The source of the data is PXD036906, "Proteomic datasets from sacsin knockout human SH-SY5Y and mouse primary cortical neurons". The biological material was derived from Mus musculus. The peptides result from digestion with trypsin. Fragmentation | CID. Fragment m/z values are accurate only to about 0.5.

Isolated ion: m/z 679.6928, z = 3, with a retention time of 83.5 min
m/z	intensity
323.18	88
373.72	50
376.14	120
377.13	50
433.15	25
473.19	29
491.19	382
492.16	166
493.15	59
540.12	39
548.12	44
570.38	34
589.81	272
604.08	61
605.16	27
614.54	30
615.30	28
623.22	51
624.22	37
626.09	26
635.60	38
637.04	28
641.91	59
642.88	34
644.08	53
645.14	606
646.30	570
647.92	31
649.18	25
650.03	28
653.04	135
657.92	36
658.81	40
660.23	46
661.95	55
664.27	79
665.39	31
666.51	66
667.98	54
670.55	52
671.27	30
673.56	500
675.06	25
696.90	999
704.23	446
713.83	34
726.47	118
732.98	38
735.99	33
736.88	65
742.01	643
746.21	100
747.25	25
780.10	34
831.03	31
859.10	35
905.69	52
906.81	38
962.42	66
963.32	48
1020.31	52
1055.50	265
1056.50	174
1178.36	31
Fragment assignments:
376.14  y1
433.15  y2
548.12  y3
645.14  y4
323.18  y4²⁺
746.21  y5
1178.36  b8
589.81  b8²⁺
696.90  b10²⁺
673.56  precursor-H2O³⁺
747.25  y5 M+1
Sequences that fit:
  [+229.1629]-MMELSEEVLTPDGK[+229.1629], 99%
Monoisotopic mass: 2036.0576 Da; Precursor error: -0.5 ppm; Matched intensity: 37%; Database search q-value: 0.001; Protein match: Guanylate cyclase soluble subunit alpha-2 (Gucy1a2, F8VQK3)